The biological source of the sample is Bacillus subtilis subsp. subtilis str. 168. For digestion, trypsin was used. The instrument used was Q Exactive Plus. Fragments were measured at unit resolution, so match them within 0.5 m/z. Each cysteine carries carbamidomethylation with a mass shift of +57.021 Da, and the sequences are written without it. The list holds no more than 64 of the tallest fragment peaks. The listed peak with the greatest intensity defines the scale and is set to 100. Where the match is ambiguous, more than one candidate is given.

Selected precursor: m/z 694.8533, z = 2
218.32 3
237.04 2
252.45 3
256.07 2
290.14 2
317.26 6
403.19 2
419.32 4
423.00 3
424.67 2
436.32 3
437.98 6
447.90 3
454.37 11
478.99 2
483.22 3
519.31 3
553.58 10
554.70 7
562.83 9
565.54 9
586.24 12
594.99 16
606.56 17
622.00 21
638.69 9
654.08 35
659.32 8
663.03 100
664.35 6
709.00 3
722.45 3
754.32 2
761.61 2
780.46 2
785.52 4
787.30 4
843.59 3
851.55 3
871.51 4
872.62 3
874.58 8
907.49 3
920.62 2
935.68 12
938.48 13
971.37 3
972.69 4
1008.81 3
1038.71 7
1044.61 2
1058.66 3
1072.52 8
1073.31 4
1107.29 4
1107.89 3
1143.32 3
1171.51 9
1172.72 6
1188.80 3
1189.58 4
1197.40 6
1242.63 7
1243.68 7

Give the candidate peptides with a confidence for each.
1) ISSYSM(ox)LHHVAK: very high, 99%

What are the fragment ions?
622.00: b11++
594.99: y10++
938.48: y8
935.68: b8
454.37: y4
1171.51: b10
638.69: y11++
1072.52: b9
1242.63: b11
317.26: y3
218.32: y2
436.32: y4-H2O
1188.80: y10
851.55: y7
907.49: a8
920.62: y8-H2O
780.46: b7-H2O

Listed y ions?
y2, y3, y4, y7, y8, y10 and y11.

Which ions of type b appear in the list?
b8, b9, b10 and b11.